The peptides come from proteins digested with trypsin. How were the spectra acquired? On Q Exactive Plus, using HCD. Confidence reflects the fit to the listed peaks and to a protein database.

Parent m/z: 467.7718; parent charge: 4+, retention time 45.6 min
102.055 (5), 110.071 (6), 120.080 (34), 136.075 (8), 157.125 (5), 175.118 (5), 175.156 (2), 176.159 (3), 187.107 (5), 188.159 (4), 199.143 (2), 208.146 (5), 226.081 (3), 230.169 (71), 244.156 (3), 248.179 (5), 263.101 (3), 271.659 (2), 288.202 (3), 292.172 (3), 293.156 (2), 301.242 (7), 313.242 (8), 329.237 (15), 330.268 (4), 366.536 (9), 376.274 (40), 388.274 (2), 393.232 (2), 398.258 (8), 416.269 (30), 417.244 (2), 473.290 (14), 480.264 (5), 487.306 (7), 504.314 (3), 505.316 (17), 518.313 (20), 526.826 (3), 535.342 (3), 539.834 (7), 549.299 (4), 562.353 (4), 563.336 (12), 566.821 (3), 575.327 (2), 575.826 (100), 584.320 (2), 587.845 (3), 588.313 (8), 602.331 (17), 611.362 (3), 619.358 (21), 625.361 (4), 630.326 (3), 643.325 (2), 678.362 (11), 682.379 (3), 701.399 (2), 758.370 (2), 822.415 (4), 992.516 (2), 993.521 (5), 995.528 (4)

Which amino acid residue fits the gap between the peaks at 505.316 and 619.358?
Gap: 114.042 | Match: asparagine (N) | Residue mass: 114.043

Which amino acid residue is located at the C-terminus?
Lysine, i.e. K.

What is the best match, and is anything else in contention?
[TMT6plex]-VSFDK[TMT6plex]DVNEK[TMT6plex] [near certain, 99%]

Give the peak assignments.
575.826: b6(2+); 230.169: whole tag; 376.274: y1; 120.080: imm. F; 416.269: b2; 619.358: y3; 518.313: b5(2+); 505.316: y2; 602.331: y3-NH3; 329.237: b1; 473.290: DK[TMT6plex] internal; 563.336: b3; 678.362: b4; 398.258: b2-H2O; 588.313: DK[TMT6plex]D internal; 301.242: a1; 487.306: y2-H2O; 102.055: imm. E; 625.361: b7(2+); 566.821: b6-H2O(2+); 535.342: a3; 244.156: y2-H2O(2+); 263.101: FD internal; 682.379: b8(2+); 701.399: y4-NH3; 388.274: a2

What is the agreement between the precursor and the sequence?
The theoretical value, m/z 467.7738, yields a relative error of -4.2 ppm.

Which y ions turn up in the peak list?
y1, y2 and y3.

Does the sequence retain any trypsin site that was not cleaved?
1, C-terminal to K5.